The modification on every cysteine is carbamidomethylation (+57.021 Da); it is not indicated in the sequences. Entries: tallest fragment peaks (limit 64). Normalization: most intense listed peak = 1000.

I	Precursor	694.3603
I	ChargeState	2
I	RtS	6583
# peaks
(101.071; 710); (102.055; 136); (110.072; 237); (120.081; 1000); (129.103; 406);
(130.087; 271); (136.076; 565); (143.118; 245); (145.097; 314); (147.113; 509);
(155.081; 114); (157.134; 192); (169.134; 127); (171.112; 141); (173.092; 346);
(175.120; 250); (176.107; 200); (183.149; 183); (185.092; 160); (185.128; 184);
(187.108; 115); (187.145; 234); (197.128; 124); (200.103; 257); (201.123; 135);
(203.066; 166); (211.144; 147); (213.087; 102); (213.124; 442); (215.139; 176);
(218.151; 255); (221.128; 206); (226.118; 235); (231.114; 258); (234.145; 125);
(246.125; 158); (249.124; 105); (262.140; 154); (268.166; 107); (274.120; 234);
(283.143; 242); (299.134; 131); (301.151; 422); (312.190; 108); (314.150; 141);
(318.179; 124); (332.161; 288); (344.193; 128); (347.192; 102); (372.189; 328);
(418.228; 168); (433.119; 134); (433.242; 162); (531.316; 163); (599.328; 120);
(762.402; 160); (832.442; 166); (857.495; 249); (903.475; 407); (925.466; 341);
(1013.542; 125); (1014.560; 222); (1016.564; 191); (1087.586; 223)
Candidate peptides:
1) FTTLYDTLAQSK, 0.99
PTMs: none; Elemental formula: C63H98N14O21; Monoisotopic mass: 1386.7031 Da; Mass error: +2.1 ppm; Matched intensity: 35%; Backbone bonds with an ion: 6 of 11; Protein: BTB domain-containing protein (CELE_F46G10.1, Q20476); Precursor neutral mass: 1386.706 Da
Peak identities: 147.113: y_1 | 234.145: y_2 | 433.242: y_4 | 762.402: y_7 | 925.466: y_8 | 249.124: b_2 | 129.103: y_1-H2O | 130.087: y_1-NH3 | 344.193: y_3-H2O | 231.114: b_2-H2O | 332.161: b_3-H2O | 221.128: a_2 | 101.071: immonium Q | 120.081: immonium F | 136.076: immonium Y
Looks chimeric with: TAQAIADSVLAEAK, 2+, precursor 694.38. Ions: 173.092: b_2 | 218.151: y_2 | 301.151: b_3 | 347.192: y_3 | 372.189: b_4 | 418.228: y_4 | 531.316: y_5 | 832.442: y_8 | 903.475: y_9 | 1016.564: y_10

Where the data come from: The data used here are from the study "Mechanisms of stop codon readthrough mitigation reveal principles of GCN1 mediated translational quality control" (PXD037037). The study's record names Caenorhabditis elegans and Homo sapiens. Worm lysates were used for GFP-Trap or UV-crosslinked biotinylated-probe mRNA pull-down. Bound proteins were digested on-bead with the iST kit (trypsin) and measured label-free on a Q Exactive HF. Digestion enzyme: trypsin. These are HCD spectra acquired on Q Exactive HF.